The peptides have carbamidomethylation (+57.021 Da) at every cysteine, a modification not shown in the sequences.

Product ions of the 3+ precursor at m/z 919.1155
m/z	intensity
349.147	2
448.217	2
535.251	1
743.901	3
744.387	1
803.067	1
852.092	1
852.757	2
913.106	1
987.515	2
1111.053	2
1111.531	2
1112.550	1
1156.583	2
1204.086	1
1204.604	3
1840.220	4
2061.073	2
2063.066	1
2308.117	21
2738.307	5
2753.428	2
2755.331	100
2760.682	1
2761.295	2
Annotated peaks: y12(2+) = 743.901; y17(2+) = 987.515; y18 = 2061.073; y19(2+) = 1111.053; y20 = 2308.117; y21(2+) = 1204.086; y21(3+) = 803.067; y22(3+) = 852.092; b3 = 349.147; b4 = 448.217; b5 = 535.251; prec-18(3+) = 913.106; prec = 2755.331
First choice: SNFVSCSDSATLPQVADHLDHIK(+86.04)K
Confidence in the match: less likely, 35%
Not ruled out: none of these, more likely than not, 65%
Neutral mass: 2754.325 Da

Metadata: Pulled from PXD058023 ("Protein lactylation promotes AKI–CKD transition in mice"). Taxonomy: Mus musculus. Sample conditions: material: kidney. Digest: trypsin. Acquisition was done on timsTOF Pro. Note that fragments of known charge are reported as if singly charged.